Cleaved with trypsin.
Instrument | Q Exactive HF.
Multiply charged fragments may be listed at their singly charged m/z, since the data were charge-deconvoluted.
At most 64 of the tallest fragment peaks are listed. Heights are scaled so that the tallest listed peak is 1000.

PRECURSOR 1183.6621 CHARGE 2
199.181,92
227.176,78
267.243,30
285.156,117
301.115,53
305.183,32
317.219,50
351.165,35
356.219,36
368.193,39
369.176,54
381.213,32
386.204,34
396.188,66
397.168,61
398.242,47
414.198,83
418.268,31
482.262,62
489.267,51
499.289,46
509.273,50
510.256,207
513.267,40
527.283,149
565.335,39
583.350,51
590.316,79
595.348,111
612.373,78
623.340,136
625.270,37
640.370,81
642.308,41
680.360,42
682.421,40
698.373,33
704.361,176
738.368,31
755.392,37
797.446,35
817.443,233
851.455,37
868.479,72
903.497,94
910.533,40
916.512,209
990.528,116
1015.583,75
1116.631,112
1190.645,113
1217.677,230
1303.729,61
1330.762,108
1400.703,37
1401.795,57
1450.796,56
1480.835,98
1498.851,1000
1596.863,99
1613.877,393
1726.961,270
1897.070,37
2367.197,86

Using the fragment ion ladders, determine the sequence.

The precursor ion (m/z 1183.6621, charge 2+) has a neutral mass of 2365.310 Da.

y-ion ladder, read starting at the C-terminus, from H2O plus a proton (19.018):
y ion 317.219: +298.201 = an unread stretch
y ion 489.267: +172.048 = a gap (could be D + G, in either order)
y ion 590.316: +101.049 = T
y ion 704.361: +114.045 = N
y ion 817.443: +113.082 = L/I
y ion 916.512: +99.069 = V
y ion 1015.583: +99.071 = V
y ion 1116.631: +101.048 = T
y ion 1217.677: +101.046 = T
y ion 1330.762: +113.085 = L/I
y ion 1401.795: +71.033 = A
y ion 1498.851: +97.056 = P
y ion 1613.877: +115.026 = D
y ion 1726.961: +113.084 = L/I
y ion 1897.070: +170.109 = a gap (could be A + V, or G + L/I, in either order)
Delta mass, final y ion to intact peptide (MH+): 469.25 = an unread stretch

The b-ion series, read from the N-terminus, with a start of 1.007 (one proton):
b2 227.176: +226.169 = possibly L/I + L/I
b3 356.219: +129.043 = E
b5 527.283: +171.064 = a gap (could be G + N, in either order)
b6 640.370: +113.087 = L/I
b8 868.479: +228.109 = a gap (could be D + L/I, or E + V, or M + P, in either order)

Between the cleavages of b 356.219 and y 1897.070, by the precursor mass: 114.04 = N
Between the cleavages of b 527.283 and y 1897.070, by the precursor mass: 57.03 = G

From these steps alone: {226.169}ENGLLDPALTTVVLNT{172.048}{298.201}. Mass does not tell L from I, so L stands for either.

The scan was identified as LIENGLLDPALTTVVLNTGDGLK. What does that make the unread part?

226.169 = LI (calculated 226.168)
172.048 = GD (calculated 172.048)
298.201 = GLK (calculated 298.200)
The whole peptide comes to 2365.310 Da, against 2365.310 measured.

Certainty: secure
Peak labels:
* 1498.85 = y15
* 1613.88 = y16
* 1726.96 = y17
* 817.44 = y8
* 1217.68 = y12
* 916.51 = y9
* 510.26 = b5-NH3
* 704.36 = y7
* 527.28 = b5
* 623.34 = b6-NH3
* 285.16 = int(NGL)
* 1116.63 = y11
* 1330.76 = y13
* 1596.86 = y16-NH3
* 1480.84 = y15-H2O
* 199.18 = a2
* 414.20 = int(IENG)
* 640.37 = b6
* 590.32 = y6
* 612.37 = a6
* 227.18 = b2
* 1015.58 = y10
* 868.48 = b8
* 1401.80 = y14
* 301.12 = int(ENG)
* 489.27 = y5
* 583.35 = int(PALTTV)
* 509.27 = b5-H2O
* 317.22 = y3
* 398.24 = int(NGLL)
* 499.29 = a5
* 851.46 = b8-NH3
* 1897.07 = y19
* 356.22 = b3
* 386.20 = int(LNTG)